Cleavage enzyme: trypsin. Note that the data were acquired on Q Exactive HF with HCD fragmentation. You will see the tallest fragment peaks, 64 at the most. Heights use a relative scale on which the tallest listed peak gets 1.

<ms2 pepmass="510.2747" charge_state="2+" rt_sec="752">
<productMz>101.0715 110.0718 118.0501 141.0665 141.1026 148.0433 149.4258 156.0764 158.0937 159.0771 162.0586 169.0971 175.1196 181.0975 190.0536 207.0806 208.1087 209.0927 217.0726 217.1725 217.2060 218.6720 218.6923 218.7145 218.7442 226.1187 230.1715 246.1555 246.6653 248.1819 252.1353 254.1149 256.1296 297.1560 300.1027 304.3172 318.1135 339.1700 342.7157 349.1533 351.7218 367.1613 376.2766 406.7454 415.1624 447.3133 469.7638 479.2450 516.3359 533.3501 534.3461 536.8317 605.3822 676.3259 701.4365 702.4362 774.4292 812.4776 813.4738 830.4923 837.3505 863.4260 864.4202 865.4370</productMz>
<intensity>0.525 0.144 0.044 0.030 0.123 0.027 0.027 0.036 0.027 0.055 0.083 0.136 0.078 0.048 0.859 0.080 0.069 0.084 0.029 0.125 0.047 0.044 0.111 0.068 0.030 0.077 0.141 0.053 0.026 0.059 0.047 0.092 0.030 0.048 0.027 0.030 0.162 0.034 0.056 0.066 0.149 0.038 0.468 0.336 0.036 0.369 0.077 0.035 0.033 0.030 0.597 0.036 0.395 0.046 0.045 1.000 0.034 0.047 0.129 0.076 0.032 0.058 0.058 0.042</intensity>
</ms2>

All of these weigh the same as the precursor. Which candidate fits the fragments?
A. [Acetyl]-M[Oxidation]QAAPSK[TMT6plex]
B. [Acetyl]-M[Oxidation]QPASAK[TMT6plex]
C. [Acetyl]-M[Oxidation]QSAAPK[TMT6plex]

B

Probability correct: 99%
Matched peaks:
y1+ +K[TMT6plex] 376.2766
y2+ +A 447.3133
y3+ +S 534.3461
y4+ +A 605.3822
y5+ +P 702.4362
y5++ 351.7218
y6+ +Q 830.4923
b1+ +[Acetyl]-M[Oxidation] 190.0536
b2+ +Q 318.1135
b3+ +P 415.1624
y3-H2O+ 516.3359
y5-H2O++ 342.7157
y6-H2O+ 812.4776
y6-NH3+ 813.4738
y6-H2O++ 406.7454
b2-CH4SO+ 254.1149
b2-H2O+ 300.1027
a1+ 162.0586
internal AS-H2O 141.0665
internal PA-CO 141.1026
internal AS 159.0771
internal PA 169.0971
internal QP 226.1187
internal PAS 256.1296
internal QPA 297.1560
immonium Q 101.0715
tag ion 230.1715